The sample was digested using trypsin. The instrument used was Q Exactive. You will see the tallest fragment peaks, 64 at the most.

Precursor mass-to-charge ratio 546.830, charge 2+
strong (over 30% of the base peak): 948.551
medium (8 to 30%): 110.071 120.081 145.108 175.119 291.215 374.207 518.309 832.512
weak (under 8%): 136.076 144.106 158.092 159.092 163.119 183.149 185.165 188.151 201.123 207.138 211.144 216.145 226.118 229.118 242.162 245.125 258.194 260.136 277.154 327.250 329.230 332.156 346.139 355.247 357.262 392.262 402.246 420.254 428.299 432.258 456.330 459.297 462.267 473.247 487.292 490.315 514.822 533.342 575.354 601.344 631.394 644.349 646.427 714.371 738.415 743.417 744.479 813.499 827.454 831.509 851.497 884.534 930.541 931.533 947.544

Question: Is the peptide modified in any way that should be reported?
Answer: Yes (an iTRAQ 4-plex tag on the N-terminus).

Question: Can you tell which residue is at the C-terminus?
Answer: R = arginine.

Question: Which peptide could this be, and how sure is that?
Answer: (+144.10)-PLYILSSR
ID confidence: 0.99

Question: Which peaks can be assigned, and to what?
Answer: {"imm(Y)": 136.08, "intact tag": 145.11, "y1-NH3": 158.09, "y1": 175.12, "b1": 242.16, "y2-NH3": 245.13, "a2": 327.25, "y3-NH3": 332.16, "b2": 355.25, "y4": 462.27, "a3": 490.32, "b3": 518.31, "y5": 575.35, "b4": 631.39, "y6": 738.42, "b5": 744.48, "b6-H2O": 813.50, "b6": 831.51, "y7": 851.50}

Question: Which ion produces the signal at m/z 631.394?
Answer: m/z 631.394, ion b4, the first 4 residues (PLYI), charge 1+.